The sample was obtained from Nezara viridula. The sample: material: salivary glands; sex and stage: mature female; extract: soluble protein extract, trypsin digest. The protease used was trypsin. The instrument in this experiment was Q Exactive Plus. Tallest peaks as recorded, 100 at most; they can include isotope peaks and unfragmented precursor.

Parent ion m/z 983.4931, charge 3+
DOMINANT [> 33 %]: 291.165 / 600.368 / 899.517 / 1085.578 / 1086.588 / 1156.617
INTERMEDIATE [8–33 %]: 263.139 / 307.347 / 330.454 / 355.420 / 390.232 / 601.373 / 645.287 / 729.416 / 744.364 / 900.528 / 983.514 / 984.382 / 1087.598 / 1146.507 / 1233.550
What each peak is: y3 +SGK (291.165); y4 +V (390.232); y6 +PI (600.368); y7 +E (729.416); y9 +GL (899.517); y11 +GE (1085.578); y12 +A (1156.617); b6 (645.287); b7 +V (744.364); b10 +C[+57.0215]EI (1146.507); b11 +S (1233.550); y6 isotope (601.373); y11 isotope (1086.588); y11 2nd isotope (1087.598)
Shortlist:
1. FEDGPVVC[+57.0215]EISPLVSYAGEGLEPIVSGK - 0.90
PTMs: carbamidomethylation on C8
Molecular formula: C132H206N30O44S
Precursor mass error: +1.7 ppm
Matched intensity: 84%
Backbone bonds with an ion: 11 of 27
From protein: UDP-N-acetylglucosamine diphosphorylase (NEZAVI_LOCUS169, A0A9P0H0H3)
Protein positions: 439-466
Order not shown by the fragments: F1-V6, C8-I10, P12-Y16, G18-E19, G20-L21, P23-I24, S26-K28